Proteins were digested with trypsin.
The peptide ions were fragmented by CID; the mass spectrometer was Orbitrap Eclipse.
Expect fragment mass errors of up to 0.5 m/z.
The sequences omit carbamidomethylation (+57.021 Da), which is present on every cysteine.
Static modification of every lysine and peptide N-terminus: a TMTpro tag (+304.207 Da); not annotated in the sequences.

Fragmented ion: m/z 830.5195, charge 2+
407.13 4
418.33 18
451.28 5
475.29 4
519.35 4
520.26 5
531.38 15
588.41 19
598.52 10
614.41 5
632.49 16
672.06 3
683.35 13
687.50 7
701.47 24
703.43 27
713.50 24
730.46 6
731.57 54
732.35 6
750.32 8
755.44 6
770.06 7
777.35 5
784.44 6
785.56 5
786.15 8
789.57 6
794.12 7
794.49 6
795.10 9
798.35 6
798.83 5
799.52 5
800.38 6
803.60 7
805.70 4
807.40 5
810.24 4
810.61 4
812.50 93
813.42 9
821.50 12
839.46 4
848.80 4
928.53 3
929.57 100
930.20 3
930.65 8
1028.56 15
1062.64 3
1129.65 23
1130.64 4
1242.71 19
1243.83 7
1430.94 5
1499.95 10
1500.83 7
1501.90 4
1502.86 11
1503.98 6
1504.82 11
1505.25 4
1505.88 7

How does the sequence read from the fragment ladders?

The precursor at m/z 830.5195 with charge 2+ has a neutral mass of 1659.024 Da.

y ions, from the C-terminus, starting at water plus a proton (19.018):
y1 451.28: +432.26 = K(+304.21)
y2 598.52: +147.24 = F
y(n) 929.57: +331.05 = unidentified residues
y(n) 1028.56: +98.99 = V
y(n) 1129.65: +101.09 = T
y(n) 1242.71: +113.06 = L/I
Last y ion to MH+: 417.32 = L/I with the terminal +304.21

b series | from N-terminus | start H+ (1.007):
b1 418.33: +417.32 = L/I with the terminal +304.21
b2 531.38: +113.05 = L/I
b3 632.49: +101.11 = T
b4 731.57: +99.08 = V
b(n) 1062.64: +331.07 = unidentified residues
MH+ - H2O - last b ion: 579.38 = a gap, perhaps F + K(+304.21), or K(+304.21) + M(+15.99)

What the steps support is LLTV{331.07}FK; they leave the rest open. L = Leu or Ile.

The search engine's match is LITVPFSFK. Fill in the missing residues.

331.07 = PFS (calculated 331.153)
Peptide mass: 1659.026 Da (calculated).

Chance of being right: 99%
Peak labels: y1 451.28, y2 598.52, y5 929.57, y6 1028.56, y7 1129.65, y8 1242.71, b1 418.33, b2 531.38, b3 632.49, b4 731.57, b7 1062.64, b3-H2O 614.41, b4-H2O 713.50, b5-H2O 810.61, a4 703.43, prec-H2O++ 821.50, y7 iso1 1130.64, y8 iso1 1243.83